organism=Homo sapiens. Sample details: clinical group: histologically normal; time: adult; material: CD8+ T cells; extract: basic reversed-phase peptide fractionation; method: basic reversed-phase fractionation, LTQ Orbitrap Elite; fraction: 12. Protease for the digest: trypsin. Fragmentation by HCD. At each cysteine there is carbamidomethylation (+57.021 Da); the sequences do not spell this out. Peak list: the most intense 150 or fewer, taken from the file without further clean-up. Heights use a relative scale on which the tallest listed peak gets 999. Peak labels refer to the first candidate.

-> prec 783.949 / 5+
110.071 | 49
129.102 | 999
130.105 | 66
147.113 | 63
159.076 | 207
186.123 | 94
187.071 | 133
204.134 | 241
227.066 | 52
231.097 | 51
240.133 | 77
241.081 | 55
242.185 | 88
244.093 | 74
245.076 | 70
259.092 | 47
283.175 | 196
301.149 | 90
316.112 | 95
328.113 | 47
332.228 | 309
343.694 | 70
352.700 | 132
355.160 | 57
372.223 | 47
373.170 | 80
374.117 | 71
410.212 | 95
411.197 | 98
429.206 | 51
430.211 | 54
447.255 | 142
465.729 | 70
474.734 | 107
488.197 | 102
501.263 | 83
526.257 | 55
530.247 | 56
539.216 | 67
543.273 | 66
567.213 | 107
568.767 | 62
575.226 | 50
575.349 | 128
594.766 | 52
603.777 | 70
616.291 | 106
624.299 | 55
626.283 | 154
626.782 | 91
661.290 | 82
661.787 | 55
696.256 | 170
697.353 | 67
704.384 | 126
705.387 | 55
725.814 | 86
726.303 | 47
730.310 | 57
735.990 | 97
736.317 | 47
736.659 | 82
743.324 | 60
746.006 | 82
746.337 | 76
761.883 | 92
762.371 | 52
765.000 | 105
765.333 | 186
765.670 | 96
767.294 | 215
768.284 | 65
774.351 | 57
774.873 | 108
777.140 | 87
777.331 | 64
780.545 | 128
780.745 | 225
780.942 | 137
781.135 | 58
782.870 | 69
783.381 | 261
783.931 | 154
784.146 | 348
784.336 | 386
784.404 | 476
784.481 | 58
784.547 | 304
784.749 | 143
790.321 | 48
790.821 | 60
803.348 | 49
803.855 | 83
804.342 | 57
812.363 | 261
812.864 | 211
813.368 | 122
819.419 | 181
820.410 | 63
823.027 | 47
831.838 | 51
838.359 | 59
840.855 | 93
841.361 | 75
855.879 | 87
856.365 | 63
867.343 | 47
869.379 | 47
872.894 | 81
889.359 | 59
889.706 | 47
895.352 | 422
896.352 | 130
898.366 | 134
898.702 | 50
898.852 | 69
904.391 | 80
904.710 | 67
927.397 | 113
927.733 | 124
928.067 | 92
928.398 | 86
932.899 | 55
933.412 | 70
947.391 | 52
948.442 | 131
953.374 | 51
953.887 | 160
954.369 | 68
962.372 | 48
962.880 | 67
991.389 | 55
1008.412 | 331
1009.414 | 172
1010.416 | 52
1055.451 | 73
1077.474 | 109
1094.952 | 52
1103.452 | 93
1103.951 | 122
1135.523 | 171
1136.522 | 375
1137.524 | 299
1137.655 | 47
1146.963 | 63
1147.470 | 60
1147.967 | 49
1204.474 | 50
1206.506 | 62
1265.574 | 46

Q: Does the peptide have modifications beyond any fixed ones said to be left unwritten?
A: Yes, the following: deamidation on N11.

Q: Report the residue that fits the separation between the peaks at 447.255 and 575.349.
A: Measured gap 128.094 versus residue mass 128.095: a match to lysine (K).

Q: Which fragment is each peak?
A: 147.113 is y1 | 204.134 is y2 | 332.228 is y3 | 447.255 is y4 | 575.349 is y5 | 352.700 is y6++ | 819.419 is y7 | 410.212 is y7++ | 474.734 is y8++ | 603.777 is y10++ | 661.290 is y11++ | 725.814 is y12++ | 840.855 is y14++ | 898.366 is y15++ | 735.990 is y19+++ | 765.000 is y20+++ | 803.348 is y21+++ | 927.397 is y25+++ | 187.071 is b2 | 316.112 is b3 | 567.213 is b5 | 696.256 is b6 | 767.294 is b7 | 895.352 is b8 | 1136.522 is b10 | 568.767 is b10++ | 626.283 is b11++ | 812.363 is b15++ | 855.879 is b16++ | 746.006 is b21+++ | 129.102 is y1-H2O | 186.123 is y2-H2O | 343.694 is y6-H2O++ | 465.729 is y8-H2O++ | 530.247 is y9-H2O++ | 594.766 is y10-H2O++ | 889.359 is y15-H2O++ | 953.887 is y16-NH3++ | 803.855 is b15-NH3++ | 159.076 is a2 | 539.216 is a5 | 780.545 is precursor-NH3^5 | 227.066 is ED-H2O internal | 231.097 is TE internal | 241.081 is EE-H2O internal | 242.185 is LK internal | 244.093 is EN internal | 245.076 is ED internal | 259.092 is EE internal | 283.175 is PGK internal | 301.149 is KN(deam)G internal | 355.160 is DEK-H2O internal | 372.223 is KDK internal | 373.170 is DEK internal | 374.117 is EED internal | 429.206 is GKQD internal | 488.197 is DEKD internal | 501.263 is EKDK internal | 526.257 is PGKQD internal | 110.071 is immonium H | 130.105 is y1-H2O isotope | 626.782 is b11++ isotope | 661.787 is y11++ isotope | 746.337 is b21+++ isotope | 765.333 is y20+++ isotope | 765.670 is y20+++ 2nd isotope | 780.745 is precursor-NH3^5 isotope | 780.942 is precursor-NH3^5 2nd isotope | 812.864 is b15++ isotope | 813.368 is b15++ 2nd isotope | 841.361 is y14++ isotope | 896.352 is b8 isotope | 927.733 is y25+++ isotope | 928.067 is y25+++ 2nd isotope | 928.398 is y25+++ 3rd isotope | 1137.524 is b10 isotope

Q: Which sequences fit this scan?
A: DAENHEAQLKN(deam)GSLDSPGKQDTEEDEEEDEKDKGK
Match confidence: 98%